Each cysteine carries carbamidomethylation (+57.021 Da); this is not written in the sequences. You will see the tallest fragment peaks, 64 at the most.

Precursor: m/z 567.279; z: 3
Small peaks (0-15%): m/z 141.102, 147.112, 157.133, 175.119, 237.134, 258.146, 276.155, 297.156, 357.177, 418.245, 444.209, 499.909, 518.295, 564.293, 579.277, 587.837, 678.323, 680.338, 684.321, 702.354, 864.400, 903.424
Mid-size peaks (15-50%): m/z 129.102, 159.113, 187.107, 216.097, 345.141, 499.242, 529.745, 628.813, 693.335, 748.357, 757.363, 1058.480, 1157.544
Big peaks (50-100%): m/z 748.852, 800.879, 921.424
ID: VSQEVVHGWCK(gg)EK
Estimated confidence: 99%
Also possible: none
Modifications: a diglycine remnant of ubiquitin on K11
Chemical formula: C73H114N22O23S
Calculated mass: 1698.8148 Da
Matched intensity: 89%
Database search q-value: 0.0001
Protein: Ras-related protein Rab-7b (Rab7b, Q8VEA8)
Measured neutral mass: 1698.815 Da
Order not fixed by the main ion series: none
Fragment assignments: 147.11 = y1+; 276.16 = y2+; 518.30 = y3+; 678.32 = y4+; 864.40 = y5+; 921.42 = y6+; 1058.48 = y7+; 529.75 = y7++; 1157.54 = y8+; 579.28 = y8++; 628.81 = y9++; 693.34 = y10++; 757.36 = y11++; 800.88 = y12++; 187.11 = b2+; 444.21 = b4+; 129.10 = y1-H2O+; 258.15 = y2-H2O+; 748.36 = y11-H2O++; 748.85 = y11-NH3++; 297.16 = b3-H2O+; 159.11 = a2+; 216.10 = internal-SQ; 237.13 = internal-VH; 345.14 = internal-SQE; 357.18 = internal-QEV

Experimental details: Organism: Mus musculus. Sample conditions: material: macrophages; treatment: interleukin-4; extract: K-ε-GG ubiquitin remnant peptide enrichment. Digestion was done with trypsin. Instrument = Q Exactive; fragmentation = HCD.